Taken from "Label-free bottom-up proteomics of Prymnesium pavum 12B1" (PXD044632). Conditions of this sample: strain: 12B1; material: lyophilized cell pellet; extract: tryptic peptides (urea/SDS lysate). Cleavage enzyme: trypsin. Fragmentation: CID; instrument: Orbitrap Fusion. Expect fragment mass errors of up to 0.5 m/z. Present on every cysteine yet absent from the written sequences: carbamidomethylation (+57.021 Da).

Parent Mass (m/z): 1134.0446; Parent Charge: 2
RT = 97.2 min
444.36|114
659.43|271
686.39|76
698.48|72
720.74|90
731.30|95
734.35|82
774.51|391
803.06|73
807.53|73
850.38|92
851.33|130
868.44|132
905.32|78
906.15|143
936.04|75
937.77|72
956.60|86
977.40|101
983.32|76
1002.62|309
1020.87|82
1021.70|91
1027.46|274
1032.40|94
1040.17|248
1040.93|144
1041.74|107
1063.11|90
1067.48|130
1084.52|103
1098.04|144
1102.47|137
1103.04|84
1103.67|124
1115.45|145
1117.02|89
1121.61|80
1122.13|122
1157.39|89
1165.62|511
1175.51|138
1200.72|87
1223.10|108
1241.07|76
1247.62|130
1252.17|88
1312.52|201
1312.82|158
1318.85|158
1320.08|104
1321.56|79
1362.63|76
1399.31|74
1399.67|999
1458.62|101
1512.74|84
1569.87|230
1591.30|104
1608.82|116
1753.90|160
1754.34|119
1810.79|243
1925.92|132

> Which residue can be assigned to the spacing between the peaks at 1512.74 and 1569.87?
The step is 57.13; glycine (G) has residue mass 57.02 and matches it.

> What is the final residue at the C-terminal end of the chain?
Arginine (R).

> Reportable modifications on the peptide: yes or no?
No modification to report.

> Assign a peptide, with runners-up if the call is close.
VNGADGPSGISFYEVDSQGLVR (0.99)

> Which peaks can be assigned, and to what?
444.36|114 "y4+"
659.43|271 "y6+"
686.39|76 "?"
698.48|72 "b8+"
720.74|90 "?"
731.30|95 "?"
734.35|82 "?"
774.51|391 "y7+"
803.06|73 "?"
807.53|73 "?"
850.38|92 "b10-H2O+"
851.33|130 "b10-NH3+"
868.44|132 "b10+"
905.32|78 "?"
906.15|143 "y17++"
936.04|75 "?"
937.77|72 "?"
956.60|86 "?"
977.40|101 "?"
983.32|76 "?"
1002.62|309 "y9+"
1020.87|82 "?"
1021.70|91 "?"
1027.46|274 "y20++"
1032.40|94 "?"
1040.17|248 "?"
1040.93|144 "?"
1041.74|107 "?"
1063.11|90 "?"
1067.48|130 "?"
1084.52|103 "b12-H2O+ or y21++"
1098.04|144 "?"
1102.47|137 "b12+"
1103.04|84 "?"
1103.67|124 "?"
1115.45|145 "?"
1117.02|89 "?"
1121.61|80 "?"
1122.13|122 "?"
1157.39|89 "?"
1165.62|511 "y10+"
1175.51|138 "?"
1200.72|87 "?"
1223.10|108 "?"
1241.07|76 "?"
1247.62|130 "b13-H2O+"
1252.17|88 "?"
1312.52|201 "y11+"
1312.82|158 "?"
1318.85|158 "?"
1320.08|104 "?"
1321.56|79 "?"
1362.63|76 "?"
1399.31|74 "?"
1399.67|999 "y12+"
1458.62|101 "?"
1512.74|84 "y13+"
1569.87|230 "y14+"
1591.30|104 "?"
1608.82|116 "b16+"
1753.90|160 "y16+"
1754.34|119 "?"
1810.79|243 "y17+"
1925.92|132 "y18+"

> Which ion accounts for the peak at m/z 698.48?
The m/z 698.48 peak is b8+, meaning the first 8 residues (VNGADGPS), charge 1+.